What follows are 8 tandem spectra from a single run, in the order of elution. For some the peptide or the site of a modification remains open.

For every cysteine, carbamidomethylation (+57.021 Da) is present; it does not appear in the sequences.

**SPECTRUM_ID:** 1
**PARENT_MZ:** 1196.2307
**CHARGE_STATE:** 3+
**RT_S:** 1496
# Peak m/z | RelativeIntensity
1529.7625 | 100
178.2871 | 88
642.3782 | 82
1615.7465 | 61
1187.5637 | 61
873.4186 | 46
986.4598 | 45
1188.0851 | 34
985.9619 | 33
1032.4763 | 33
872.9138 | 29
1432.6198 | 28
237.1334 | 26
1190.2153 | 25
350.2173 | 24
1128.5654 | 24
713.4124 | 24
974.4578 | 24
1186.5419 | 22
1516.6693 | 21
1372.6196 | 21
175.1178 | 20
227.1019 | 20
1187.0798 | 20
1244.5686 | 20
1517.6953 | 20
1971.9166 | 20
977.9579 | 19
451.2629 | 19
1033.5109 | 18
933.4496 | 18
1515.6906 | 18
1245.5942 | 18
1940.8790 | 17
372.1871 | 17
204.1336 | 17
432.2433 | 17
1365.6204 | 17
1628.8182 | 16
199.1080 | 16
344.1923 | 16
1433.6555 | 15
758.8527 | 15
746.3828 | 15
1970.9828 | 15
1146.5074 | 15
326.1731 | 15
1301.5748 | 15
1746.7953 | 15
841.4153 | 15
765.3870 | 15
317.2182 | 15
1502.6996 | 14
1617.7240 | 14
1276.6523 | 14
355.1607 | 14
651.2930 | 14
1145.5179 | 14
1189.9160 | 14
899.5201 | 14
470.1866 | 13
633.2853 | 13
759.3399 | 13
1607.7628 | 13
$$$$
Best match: SGVGAPDPGAAHAEGELVPEPEQ(+0.98)DFGGDSVAPLDLGK (low)
Marked peaks: y6 642.3782, b18 1615.7465, y17++ 873.4186, y19++ 986.4598, precursor-H2O+++ 1190.2153, y7 713.4124, y19 1971.9166, y19-NH3++ 977.9579, b5 372.1871, y2 204.1336, y4 432.2433, a5 344.1923, b17++ 758.8527, y3 317.2182, y15-NH3 1502.6996, y9 899.5201

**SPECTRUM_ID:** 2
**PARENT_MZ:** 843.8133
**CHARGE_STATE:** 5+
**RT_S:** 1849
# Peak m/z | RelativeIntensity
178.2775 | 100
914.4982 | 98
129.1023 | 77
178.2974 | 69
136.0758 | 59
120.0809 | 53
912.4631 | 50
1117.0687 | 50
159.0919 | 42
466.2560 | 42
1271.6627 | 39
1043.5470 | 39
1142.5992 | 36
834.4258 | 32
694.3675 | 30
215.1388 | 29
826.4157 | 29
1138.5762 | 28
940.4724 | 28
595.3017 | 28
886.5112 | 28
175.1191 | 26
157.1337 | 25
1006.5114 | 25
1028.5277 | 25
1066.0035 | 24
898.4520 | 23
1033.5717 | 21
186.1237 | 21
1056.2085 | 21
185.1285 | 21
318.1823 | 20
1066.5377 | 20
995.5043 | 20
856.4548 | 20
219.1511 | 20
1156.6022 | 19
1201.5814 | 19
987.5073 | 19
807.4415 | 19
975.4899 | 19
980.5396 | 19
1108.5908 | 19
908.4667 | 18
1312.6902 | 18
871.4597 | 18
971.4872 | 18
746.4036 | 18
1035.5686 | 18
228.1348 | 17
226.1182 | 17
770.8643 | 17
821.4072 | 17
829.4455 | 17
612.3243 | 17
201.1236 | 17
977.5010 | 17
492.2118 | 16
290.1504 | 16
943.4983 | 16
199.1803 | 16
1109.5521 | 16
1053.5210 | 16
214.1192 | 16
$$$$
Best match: ALQAYHLDPQCWGVNVQPYSGSPANFAVYTALVEPHGR picked at isotope +2 (moderate) / ALQAYHLDPQCWGVN(+0.98)VQPYSGSPANFAVYTALVEPHGR picked at isotope +1 (very low)
Protein: Serine hydroxymethyltransferase, cytosolic (Shmt1, P50431)
Marked peaks for the leading candidate: Y immonium 136.0758, F immonium 120.0809, b8 912.4631, y21++ 1117.0687, W immonium 159.0919, y4 466.2560, y10 1142.5992, y6 694.3675, y5 595.3017, y1 175.1191, a2 157.1337, b2 185.1285, internal FAV 318.1823, y7 807.4415, y12 1312.6902, y16++ 871.4597, b13++ 770.8643, y11-H2O++ 612.3243, internal PYSGS 492.2118, y18++ 943.4983

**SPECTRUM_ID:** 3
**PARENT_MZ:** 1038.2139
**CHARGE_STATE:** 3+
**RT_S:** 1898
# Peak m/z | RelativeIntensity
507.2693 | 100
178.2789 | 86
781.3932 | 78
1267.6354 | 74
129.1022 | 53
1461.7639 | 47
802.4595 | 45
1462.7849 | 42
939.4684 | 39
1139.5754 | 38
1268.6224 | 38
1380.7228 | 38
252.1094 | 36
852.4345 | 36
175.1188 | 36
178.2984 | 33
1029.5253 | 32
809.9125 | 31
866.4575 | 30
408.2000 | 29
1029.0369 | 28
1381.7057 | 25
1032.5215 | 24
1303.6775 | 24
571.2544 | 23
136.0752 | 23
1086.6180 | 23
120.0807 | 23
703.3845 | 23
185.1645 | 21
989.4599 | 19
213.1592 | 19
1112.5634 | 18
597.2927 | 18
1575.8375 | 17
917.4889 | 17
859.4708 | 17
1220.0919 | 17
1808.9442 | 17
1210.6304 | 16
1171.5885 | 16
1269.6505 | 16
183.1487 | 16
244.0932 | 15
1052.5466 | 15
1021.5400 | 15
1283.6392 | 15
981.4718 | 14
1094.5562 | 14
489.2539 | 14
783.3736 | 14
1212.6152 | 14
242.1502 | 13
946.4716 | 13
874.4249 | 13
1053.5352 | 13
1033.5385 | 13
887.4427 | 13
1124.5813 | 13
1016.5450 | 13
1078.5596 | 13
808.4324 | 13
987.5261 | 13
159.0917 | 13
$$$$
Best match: HNGVVPVVKELMGEEILGASLSAPLTCYK picked at isotope +1 (very high)
Mods: only the fixed ones; Protein: Leucine--tRNA ligase, cytoplasmic (Lars1, Q8BMJ2)
Marked peaks: b5 507.2693, y6 781.3932, y12 1267.6354, y1-H2O 129.1022, b8 802.4595, y8 939.4684, y10 1139.5754, y13 1380.7228, b2 252.1094, y7 852.4345, b15++ 809.9125, b16++ 866.4575, b4 408.2000, y4 571.2544, Y immonium 136.0752, b7 703.3845, y11-NH3++ 597.2927, y11 1210.6304, y9 1052.5466, b20-H2O++ 1021.5400, b5-H2O 489.2539, internal LGA 242.1502

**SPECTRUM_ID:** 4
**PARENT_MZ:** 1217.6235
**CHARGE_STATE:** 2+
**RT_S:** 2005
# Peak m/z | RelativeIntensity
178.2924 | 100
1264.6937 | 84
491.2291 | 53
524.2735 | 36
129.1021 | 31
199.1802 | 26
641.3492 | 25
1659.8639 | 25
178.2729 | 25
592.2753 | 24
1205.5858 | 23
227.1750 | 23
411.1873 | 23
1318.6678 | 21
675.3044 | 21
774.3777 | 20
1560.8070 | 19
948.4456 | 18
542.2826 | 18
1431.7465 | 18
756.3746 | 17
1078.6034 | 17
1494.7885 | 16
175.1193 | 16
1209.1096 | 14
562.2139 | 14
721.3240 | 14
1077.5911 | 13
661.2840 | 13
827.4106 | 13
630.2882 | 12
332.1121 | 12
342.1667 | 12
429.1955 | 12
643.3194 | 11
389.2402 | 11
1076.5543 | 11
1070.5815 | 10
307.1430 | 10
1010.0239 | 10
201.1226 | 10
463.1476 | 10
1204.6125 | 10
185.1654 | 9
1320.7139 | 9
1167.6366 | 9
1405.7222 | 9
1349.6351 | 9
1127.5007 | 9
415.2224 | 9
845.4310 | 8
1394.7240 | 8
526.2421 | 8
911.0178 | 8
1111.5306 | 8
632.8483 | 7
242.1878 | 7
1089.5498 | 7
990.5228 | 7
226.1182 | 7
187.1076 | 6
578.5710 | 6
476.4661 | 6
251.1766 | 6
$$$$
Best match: LVSDEMVVELIEKNLETPSCK picked at isotope +1 (very high)
Mods: only the fixed ones; Protein: Adenylate kinase 2, mitochondrial (Ak2, Q9WTP6)
Marked peaks: y4 491.2291, y1-H2O 129.1021, y14 1659.8639, y5 592.2753, y10 1205.5858, y11 1318.6678, b6 675.3044, b7 774.3777, y13 1560.8070, y8 948.4456, y12 1431.7465, b7-H2O 756.3746, y6 721.3240, internal SDE 332.1121, y9 1076.5543, y2 307.1430, y17++ 1010.0239, internal SDEM 463.1476, a2 185.1654, b4 415.2224, b5-H2O 526.2421

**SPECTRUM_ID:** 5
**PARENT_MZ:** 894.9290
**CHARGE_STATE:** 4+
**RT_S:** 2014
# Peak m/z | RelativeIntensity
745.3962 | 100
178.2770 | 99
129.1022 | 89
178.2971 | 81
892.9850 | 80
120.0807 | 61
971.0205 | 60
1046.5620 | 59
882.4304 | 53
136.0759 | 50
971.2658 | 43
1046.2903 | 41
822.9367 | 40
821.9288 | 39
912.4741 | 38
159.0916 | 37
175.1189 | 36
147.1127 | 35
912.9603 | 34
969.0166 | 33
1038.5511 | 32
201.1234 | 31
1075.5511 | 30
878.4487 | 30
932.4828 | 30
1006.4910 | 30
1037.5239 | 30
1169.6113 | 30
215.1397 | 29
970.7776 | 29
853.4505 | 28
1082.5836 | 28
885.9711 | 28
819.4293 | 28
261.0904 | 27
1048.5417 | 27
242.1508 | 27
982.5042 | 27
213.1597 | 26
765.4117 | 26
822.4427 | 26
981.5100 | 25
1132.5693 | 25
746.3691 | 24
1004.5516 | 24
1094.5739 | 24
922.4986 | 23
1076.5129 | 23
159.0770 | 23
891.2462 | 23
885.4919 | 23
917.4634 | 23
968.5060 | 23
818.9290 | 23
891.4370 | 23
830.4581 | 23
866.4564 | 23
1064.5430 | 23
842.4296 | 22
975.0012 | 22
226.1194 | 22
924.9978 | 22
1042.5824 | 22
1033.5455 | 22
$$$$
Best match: MEQNNCSFQVFDKYPGIYLFLVHPNEMVR picked at isotope +1 (high)
Mods: only the fixed ones; Protein: Probable helicase senataxin (Setx, A2AKX3)
Marked peaks: y15++ 892.9850, F immonium 120.0807, y7 882.4304, Y immonium 136.0759, y1 175.1189, y17++ 1038.5511, y19++ 1169.6113, b2 261.0904, y8 981.5100, y9 1094.5739

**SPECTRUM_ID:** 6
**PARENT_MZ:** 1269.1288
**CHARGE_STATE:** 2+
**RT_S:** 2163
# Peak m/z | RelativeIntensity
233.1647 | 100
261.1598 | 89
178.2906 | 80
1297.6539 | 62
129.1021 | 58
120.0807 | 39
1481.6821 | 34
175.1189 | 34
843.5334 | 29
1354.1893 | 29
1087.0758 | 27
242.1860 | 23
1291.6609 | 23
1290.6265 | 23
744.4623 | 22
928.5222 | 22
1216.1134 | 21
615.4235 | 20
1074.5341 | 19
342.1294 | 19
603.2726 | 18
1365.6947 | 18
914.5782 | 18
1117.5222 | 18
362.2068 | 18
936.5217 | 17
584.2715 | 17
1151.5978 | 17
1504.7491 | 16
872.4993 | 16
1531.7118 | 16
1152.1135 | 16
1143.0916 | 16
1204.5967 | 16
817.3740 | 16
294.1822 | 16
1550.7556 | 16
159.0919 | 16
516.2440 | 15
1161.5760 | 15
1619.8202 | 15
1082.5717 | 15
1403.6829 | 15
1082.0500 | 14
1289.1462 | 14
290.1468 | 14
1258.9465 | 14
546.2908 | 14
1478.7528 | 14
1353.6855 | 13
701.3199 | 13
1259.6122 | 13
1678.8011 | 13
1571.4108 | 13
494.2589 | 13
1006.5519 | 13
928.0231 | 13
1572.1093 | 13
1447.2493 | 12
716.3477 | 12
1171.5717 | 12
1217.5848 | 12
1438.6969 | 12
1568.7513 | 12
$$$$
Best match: SQGKGAGDEDLIMLDIYAIEELR picked at isotope +1 (low) / FLETPNSRNFEEHVPRNSAHR (very low)
Marked peaks for the leading candidate: y1 175.1189, y22-H2O++ 1216.1134, y11 1365.6947, y4 546.2908, b8 701.3199, precursor-H2O++ 1259.6122, y8 1006.5519, b12 1171.5717

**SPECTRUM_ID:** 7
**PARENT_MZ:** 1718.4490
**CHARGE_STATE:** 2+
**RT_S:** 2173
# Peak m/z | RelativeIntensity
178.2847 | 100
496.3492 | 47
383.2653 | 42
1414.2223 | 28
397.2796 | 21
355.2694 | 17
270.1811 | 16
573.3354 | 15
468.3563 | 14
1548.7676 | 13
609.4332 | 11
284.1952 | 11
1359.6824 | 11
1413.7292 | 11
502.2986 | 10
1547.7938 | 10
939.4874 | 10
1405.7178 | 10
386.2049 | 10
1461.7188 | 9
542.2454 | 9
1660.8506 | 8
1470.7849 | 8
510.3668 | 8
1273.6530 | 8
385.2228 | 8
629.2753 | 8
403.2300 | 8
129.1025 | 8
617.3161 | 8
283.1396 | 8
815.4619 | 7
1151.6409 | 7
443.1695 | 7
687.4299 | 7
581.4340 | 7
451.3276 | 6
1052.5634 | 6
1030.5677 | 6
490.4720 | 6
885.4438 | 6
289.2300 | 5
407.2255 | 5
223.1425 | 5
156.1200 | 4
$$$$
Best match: IVGLIIPANCVSPLVNLLSTSDQSQQ(+0.98)LAVQQK picked at isotope +1 (low) / IVGLIIPANCVSPLVNLLSTSDQSQQLAVQQK picked at isotope +2 (very low) / IVGLIIPAN(+0.98)CVSPLVNLLSTSDQSQQLAVQQK picked at isotope +1 (very low) / IVGLIIPANCVSPLVNLLSTSDQSQ(+0.98)QLAVQQK picked at isotope +1 (very low)
Protein: Protein strawberry notch homolog 1 (Sbno1, Q689Z5)
Marked peaks for the leading candidate: b5 496.3492, b4 383.2653, y26++ M+1 1414.2223, internal GLII 397.2796, a4 355.2694, b3 270.1811, y5 573.3354, a5 468.3563, b6 609.4332, internal GLI 284.1952, y26++ 1413.7292, y4 502.2986, y3-NH3 386.2049, y13 1461.7188, internal PANCVS 629.2753, y3 403.2300, y1-H2O 129.1025, internal PAN 283.1396, y7 815.4619, internal PANC 443.1695

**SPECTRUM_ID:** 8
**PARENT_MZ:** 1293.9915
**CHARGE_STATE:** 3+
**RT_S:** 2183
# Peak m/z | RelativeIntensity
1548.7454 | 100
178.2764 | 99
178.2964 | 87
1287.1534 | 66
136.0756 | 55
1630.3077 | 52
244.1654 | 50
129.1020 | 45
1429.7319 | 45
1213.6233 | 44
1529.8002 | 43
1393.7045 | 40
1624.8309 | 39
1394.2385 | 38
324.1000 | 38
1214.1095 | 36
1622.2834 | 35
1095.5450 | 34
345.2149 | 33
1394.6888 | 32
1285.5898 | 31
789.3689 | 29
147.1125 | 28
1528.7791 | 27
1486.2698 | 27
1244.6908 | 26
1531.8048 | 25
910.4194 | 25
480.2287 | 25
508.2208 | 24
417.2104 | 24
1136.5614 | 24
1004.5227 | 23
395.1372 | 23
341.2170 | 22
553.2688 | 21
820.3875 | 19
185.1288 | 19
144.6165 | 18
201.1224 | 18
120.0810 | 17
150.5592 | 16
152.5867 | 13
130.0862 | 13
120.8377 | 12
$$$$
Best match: IAYCISNSLATLFGIQ(+0.98)LTGAHVPLQDYEASNSVTPK (moderate)
Marked peaks: y14 1548.7454, y24++ 1287.1534, Y immonium 136.0756, y31++ 1630.3077, y2 244.1654, y1-H2O 129.1020, y27++ 1429.7319, y23++ 1213.6233, y29++ 1529.8002, b15 1624.8309, y26++ 1394.2385, internal YC 324.1000, y10 1095.5450, y3 345.2149, y1 147.1125, y28++ 1486.2698, a4 480.2287, b4 508.2208, internal AYC 395.1372, b2 185.1288, internal IS 201.1224, F immonium 120.0810, y1-NH3 130.0862

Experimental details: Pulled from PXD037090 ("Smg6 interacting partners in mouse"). Species: Mus musculus. Sample conditions: material: chromatoid body from testis; genotype: Smg6 germ-cell conditional knockout (Ngn3-Cre); extract: DDX4 immunoprecipitation (chromatoid body isolation). Protease used: trypsin. Mass spectrometer: LTQ Orbitrap Elite. Fragmentation method: HCD.